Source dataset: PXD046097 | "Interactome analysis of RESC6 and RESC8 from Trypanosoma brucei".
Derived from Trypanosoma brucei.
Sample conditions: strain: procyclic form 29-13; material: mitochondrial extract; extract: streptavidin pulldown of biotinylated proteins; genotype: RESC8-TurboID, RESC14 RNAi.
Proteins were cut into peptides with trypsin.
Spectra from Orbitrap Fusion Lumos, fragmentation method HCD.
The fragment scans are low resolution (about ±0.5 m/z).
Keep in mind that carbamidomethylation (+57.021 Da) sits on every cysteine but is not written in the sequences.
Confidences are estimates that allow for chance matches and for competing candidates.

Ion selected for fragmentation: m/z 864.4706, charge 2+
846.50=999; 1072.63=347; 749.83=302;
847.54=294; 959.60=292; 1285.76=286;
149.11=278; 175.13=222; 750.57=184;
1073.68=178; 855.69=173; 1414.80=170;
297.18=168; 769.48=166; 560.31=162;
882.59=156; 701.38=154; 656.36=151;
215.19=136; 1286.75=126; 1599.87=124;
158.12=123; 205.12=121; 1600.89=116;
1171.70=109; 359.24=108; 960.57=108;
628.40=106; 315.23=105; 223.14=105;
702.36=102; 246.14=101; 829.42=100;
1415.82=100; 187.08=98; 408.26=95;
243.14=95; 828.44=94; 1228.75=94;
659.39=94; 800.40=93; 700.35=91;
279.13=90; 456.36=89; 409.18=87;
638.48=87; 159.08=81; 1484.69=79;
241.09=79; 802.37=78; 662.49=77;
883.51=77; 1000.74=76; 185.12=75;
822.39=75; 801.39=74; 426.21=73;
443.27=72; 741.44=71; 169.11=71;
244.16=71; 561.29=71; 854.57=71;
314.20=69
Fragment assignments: 175.13 is y1 +R; 359.24 is y3 +AL; 662.49 is y6 +SSE; 846.50 is y8 +PS; 959.60 is y9 +L; 1072.63 is y10 +L; 1171.70 is y11 +V; 1228.75 is y12 +G; 1285.76 is y13 +G; 1414.80 is y14 +E; 1599.87 is y16 +GQ; 800.40 is y16^2+; 314.20 is b3 +KGQ; 443.27 is b4 +E; 656.36 is b7 +GGV; 769.48 is b8 +L; 882.59 is b9 +L; 828.44 is y8-H2O; 829.42 is y8-NH3; 169.11 is b2-NH3; 297.18 is b3-NH3; 426.21 is b4-NH3; 638.48 is b7-H2O; 628.40 is a7; 741.44 is a8; 854.57 is a9; 158.12 is a2 or y1-NH3; 855.69 is prec-H2O^2+; 847.54 is y8 isotope; 883.51 is b9 isotope; 960.57 is y9 isotope; 1073.68 is y10 isotope; 1286.75 is y13 isotope; 1415.82 is y14 isotope; 1600.89 is y16 isotope
Call: KGQEGGVLLPSSSEALR, 0.99
PTMs: none
Formula: C73H126N22O26
Theoretical neutral mass: 1726.9214 Da
Mass error: +3.1 ppm
Bond coverage: 11 of 16
Protein: Uncharacterized protein (Tb08.5H5.720, Q57UI2)
Location: 556-572
Protein's organism: Trypanosoma brucei
Precursor neutral mass: 1726.927 Da
Residues whose order the peaks leave open: G2-Q3, P10-S11, S12-E14, A15-L16